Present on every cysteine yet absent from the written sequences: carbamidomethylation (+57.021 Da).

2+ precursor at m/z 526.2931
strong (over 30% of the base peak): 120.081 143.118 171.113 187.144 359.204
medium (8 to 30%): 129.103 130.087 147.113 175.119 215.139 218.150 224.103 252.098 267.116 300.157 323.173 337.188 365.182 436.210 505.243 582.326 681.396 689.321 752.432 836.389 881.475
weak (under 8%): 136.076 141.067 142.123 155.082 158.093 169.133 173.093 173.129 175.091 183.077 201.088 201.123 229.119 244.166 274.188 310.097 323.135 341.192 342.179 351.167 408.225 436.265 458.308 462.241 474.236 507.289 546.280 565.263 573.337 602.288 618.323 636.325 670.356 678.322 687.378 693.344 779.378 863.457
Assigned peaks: y1+ = 147.113, y2+ = 218.150, y6+ = 582.326, y7+ = 681.396, y8+ = 752.432, y9+ = 881.475, b2+ = 171.113, b3+ = 300.157, y1-H2O+ = 129.103, y1-NH3+ = 130.087, y2-NH3+ = 201.123, y9-H2O+ = 863.457, a2+ = 143.118, internal N(-nh3)GP = 252.098, internal VN(-nh3)GP = 351.167, internal N(-nh3)GPI = 365.182
Leading candidate: AVEAVN(-nh3)GPIAK
Chance of being right: 70%
Could also be: other (30%)
Precursor neutral mass: 1050.572 Da

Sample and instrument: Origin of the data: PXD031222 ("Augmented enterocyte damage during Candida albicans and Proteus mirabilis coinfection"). The study covers Candida albicans and Proteus mirabilis HI4320. Conditions of this sample: strain: HI4320; medium: KBM cell culture medium; treatment: none (unconditioned medium); time: 5 h. Cleaved with trypsin. Run on Q Exactive HF.